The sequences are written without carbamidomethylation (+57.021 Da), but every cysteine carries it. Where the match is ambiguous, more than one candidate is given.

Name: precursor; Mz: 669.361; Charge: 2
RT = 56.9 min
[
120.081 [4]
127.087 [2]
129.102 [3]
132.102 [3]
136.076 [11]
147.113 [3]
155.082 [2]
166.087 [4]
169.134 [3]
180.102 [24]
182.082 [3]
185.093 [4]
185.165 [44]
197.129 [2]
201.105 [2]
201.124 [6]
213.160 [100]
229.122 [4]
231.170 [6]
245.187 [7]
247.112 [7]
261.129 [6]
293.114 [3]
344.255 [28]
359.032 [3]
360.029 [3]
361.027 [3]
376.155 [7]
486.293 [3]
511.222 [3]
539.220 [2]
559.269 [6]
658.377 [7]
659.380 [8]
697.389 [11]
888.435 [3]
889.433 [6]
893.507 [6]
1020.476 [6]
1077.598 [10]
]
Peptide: LM(+15.99)PSPVPNPEIK
Chance of being right: 65%
Competing matches: none
Measured neutral mass: 1336.707 Da
Peak assignments:
147.113	y(1) +K
486.293	y(4) +PEI
697.389	y(6) +PN
893.507	y(8) +PV
1077.598	y(10) +PS
261.129	b(2) +LM(+15.99)
129.102	y(1)-H2O
197.129	b(2)-CH4SO

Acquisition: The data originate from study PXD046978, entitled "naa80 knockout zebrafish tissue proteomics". Organism: Danio rerio. Sample details: material: gut; genotype: wild type. Cleavage enzyme: trypsin. Spectra from Orbitrap Exploris 480, fragmentation method HCD.